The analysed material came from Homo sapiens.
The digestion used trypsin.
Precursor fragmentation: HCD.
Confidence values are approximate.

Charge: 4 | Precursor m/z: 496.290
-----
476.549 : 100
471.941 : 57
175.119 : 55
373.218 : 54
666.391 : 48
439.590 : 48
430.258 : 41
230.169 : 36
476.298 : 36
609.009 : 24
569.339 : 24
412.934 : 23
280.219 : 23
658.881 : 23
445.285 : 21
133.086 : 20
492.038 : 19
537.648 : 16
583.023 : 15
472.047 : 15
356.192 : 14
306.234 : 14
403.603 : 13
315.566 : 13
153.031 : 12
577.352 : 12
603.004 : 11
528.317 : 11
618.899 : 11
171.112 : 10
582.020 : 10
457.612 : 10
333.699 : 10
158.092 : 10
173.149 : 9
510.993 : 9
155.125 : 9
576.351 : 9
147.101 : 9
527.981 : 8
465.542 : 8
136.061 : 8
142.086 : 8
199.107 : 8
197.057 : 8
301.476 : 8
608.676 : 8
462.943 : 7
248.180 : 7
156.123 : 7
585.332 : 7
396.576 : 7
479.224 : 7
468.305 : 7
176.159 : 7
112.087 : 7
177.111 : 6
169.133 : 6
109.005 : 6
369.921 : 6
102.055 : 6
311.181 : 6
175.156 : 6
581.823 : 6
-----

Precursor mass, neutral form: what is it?
1981.131 Da, which is the difference m/z − 1.00728 multiplied by 4.

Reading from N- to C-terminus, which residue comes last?
Arginine, i.e. R.

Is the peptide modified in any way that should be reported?
Yes, namely a TMT 6/10/11-plex tag on the N-terminus, a TMT 6/10/11-plex tag on K1, a TMT 6/10/11-plex tag on K2 and phosphorylation on Y3.

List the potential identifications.
[+229.1629]-K[+229.1629]K[+229.1629]Y[+79.9663]EPPVPTR [near certain]

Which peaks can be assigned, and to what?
{"102.055": "imm. E", "112.087": "imm. R-NH3", "158.092": "y1-NH3", "175.119": "y1", "230.169": "tag ion", "315.566": "b2³⁺", "333.699": "y6²⁺", "356.192": "y3-NH3", "373.218": "y3", "396.576": "b3³⁺", "439.590": "b4³⁺", "471.941": "b5³⁺", "492.038": "precursor-NH3⁴⁺", "569.339": "y5", "658.881": "b4²⁺", "666.391": "y6"}

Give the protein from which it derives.
26S proteasome regulatory subunit 4 (PSMC1, P62191), residues 23 to 32.

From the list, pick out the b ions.
b2, b3, b4 and b5.